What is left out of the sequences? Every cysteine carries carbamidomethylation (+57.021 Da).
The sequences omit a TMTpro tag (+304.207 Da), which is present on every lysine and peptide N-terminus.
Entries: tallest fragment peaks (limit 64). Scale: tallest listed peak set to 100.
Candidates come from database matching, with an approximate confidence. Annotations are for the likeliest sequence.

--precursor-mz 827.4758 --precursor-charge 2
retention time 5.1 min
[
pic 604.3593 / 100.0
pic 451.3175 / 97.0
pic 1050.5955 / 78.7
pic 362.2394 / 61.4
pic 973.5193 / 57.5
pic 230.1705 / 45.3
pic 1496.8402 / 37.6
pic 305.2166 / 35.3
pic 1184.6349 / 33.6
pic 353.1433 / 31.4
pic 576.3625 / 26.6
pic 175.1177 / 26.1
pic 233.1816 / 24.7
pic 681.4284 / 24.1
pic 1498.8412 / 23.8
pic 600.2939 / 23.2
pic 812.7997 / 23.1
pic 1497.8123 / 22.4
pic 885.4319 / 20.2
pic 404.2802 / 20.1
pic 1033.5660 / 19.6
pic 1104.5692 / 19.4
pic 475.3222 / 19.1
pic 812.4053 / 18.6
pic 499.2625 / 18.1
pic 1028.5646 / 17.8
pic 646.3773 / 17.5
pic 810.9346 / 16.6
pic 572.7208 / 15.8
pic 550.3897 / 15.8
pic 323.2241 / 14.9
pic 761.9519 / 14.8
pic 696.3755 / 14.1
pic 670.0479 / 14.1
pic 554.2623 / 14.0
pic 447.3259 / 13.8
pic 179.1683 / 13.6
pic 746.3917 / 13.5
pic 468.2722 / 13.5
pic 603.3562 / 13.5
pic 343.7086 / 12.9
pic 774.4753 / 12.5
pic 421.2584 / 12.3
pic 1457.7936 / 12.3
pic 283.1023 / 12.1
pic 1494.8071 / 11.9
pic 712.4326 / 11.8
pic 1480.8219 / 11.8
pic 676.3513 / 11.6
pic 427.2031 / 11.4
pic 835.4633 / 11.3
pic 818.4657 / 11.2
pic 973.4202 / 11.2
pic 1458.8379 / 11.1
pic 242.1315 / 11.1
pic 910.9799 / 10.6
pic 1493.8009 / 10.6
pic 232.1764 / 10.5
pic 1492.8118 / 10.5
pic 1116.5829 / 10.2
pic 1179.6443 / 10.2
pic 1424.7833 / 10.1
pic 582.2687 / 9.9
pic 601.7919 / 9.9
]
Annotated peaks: {"451.3175": "y1 +K", "550.3897": "y2 +V", "681.4284": "y3 +M", "1050.5955": "y7", "1179.6443": "y8 +E", "362.2394": "b1 +G", "475.3222": "b2 +I", "604.3593": "b3 +E", "973.5193": "b7", "1104.5692": "b8 +M", "835.4633": "y5-NH3", "468.2722": "y6-H2O^2+", "1033.5660": "y7-NH3", "447.3259": "a2", "576.3625": "a3", "818.4657": "precursor-H2O^2+", "305.2166": "tag ion"}
Call: GIEPTGNMVK
Assignment confidence: 99%
Chemical formula: C60[13C]14H126N14[15N]4O21S
Precursor mass error: -2.8 ppm
Matched intensity: 44%
Bond coverage: 6 of 9
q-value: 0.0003
Measured neutral mass: 1652.937 Da
Order not shown by the fragments: P4-N7

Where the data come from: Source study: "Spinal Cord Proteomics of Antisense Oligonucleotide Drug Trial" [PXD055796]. Source organism: Homo sapiens. Recorded for this sample: run type: fraction series; material: spinal cord tissue; extract: high-pH reversed-phase peptide fraction; fraction: 87. Proteolysis was carried out with trypsin. Measured on Orbitrap Astral (HCD).